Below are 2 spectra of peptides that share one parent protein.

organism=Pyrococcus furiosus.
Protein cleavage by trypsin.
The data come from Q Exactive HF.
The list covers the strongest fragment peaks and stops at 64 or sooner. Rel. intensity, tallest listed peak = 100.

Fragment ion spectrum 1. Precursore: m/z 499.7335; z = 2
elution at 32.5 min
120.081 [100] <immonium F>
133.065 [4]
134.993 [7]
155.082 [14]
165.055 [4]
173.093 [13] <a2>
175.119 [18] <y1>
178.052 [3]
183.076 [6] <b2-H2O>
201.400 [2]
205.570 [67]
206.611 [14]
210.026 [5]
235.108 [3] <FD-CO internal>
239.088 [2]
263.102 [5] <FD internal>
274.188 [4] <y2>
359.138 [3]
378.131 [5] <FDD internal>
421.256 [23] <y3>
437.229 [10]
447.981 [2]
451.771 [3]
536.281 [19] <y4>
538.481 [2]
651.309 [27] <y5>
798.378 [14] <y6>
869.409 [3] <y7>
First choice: EAFDDFVR (confidence 99%)

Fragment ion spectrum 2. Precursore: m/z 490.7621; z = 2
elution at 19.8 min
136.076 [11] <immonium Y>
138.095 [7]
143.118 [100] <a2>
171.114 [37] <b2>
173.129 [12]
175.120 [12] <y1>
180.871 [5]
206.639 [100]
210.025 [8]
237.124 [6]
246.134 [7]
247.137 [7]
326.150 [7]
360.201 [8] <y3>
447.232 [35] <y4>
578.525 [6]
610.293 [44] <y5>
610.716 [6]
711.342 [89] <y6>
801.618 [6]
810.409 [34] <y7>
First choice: GIVTYSGQR (confidence 99%)

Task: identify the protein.
NADP-dependent glyceraldehyde-3-phosphate dehydrogenase (PFDSM3638_03760, A0A5C0XP32).

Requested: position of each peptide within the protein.
EAFDDFVR (97-104), GIVTYSGQR (293-301).

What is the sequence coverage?
The protein has 506 residues and they cover 17 of them (3%).